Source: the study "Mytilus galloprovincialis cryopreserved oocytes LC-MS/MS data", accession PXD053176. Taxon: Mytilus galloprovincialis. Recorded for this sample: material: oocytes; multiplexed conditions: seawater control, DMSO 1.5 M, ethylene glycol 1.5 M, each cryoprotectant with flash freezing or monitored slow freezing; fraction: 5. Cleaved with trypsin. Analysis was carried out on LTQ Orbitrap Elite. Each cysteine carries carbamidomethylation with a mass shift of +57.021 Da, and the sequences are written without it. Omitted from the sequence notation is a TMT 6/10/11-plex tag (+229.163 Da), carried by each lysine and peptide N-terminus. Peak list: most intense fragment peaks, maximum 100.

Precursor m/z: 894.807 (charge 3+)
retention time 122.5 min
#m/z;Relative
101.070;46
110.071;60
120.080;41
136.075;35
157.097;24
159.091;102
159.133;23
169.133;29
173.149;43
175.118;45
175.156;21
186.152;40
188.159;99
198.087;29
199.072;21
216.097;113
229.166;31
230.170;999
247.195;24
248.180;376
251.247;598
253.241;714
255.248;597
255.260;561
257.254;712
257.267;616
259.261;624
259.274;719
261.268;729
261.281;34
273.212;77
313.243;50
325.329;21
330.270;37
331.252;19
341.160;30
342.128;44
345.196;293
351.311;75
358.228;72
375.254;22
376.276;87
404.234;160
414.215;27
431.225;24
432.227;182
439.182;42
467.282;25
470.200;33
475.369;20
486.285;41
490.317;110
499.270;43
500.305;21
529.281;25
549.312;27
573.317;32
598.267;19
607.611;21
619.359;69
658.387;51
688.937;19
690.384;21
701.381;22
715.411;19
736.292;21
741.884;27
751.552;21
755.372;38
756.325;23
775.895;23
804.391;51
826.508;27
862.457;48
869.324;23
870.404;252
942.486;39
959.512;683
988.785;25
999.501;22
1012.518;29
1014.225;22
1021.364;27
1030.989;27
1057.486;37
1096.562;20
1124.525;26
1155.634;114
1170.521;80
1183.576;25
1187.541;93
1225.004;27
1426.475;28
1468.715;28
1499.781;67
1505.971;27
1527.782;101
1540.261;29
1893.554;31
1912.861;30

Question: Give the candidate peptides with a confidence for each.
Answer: DSPPEDWNKPVPGWENK (prob. 99%)

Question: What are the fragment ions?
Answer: 230.170 -> whole tag, 959.512 -> y(6)+, 345.196 -> b(1)+, 870.404 -> b(6)+, 432.227 -> b(2)+, 404.234 -> a(2)+, 1155.634 -> y(8)+, 490.317 -> y(2)+, 159.091 -> immonium W, 1527.782 -> b(9)+, 376.276 -> y(1)+, 1170.521 -> b(8)+, 619.359 -> y(3)+, 1499.781 -> a(9)+, 862.457 -> y(5)+, 942.486 -> y(6)-NH3+, 755.372 -> b(5)+, 414.215 -> b(2)-H2O+, 529.281 -> b(3)+

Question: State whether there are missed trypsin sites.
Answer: No, none.

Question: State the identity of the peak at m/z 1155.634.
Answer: Assignment for m/z 1155.634: y(8)+, i.e. the last 8 residues (PVPGWENK), charge 1+.

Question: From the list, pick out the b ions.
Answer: b1, b2, b3, b5, b6, b8 and b9.

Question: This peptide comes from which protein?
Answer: Synaptic plasticity regulator PANTS (MGAL_10B009169, A0A8B6C5Z0), residues 97 to 113; it is shared, with other genes numbering 1.